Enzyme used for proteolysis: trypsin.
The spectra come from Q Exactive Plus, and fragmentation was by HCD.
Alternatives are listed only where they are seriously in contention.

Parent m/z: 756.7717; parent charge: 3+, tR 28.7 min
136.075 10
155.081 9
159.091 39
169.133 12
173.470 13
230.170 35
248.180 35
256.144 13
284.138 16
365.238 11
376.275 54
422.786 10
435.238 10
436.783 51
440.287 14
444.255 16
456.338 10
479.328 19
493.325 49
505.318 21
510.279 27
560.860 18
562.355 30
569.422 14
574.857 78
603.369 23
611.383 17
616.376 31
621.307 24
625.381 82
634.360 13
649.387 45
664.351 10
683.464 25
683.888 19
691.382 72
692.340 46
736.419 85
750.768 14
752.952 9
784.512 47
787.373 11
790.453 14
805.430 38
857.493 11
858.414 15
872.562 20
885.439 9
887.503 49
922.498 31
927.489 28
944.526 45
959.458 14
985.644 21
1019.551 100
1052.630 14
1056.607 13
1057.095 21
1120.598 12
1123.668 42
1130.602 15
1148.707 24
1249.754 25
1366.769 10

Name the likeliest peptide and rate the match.
1. (+229.16)-K(+229.16)VGEIYTPWSSWK(+229.16) (prob. 99%)

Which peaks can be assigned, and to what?
136.075 imm. Y
159.091 imm. W
230.170 cleaved tag
256.144 int(PW-CO)
284.138 int(PW)
376.275 y1
436.783 b4 2+
493.325 b5 2+
510.279 y6 2+
562.355 y2
574.857 b6 2+
616.376 b7-H2O 2+
625.381 b7 2+
649.387 y3
736.419 y4
750.768 parent-H2O 3+
872.562 b4
922.498 y5
985.644 b5
1019.551 y6
1120.598 y7
1148.707 b6
1249.754 b7

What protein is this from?
Ca3427-like PBP 2 domain-containing protein (CTHT_0050400, G0SD13, Chaetomium thermophilum), residues 187 to 199.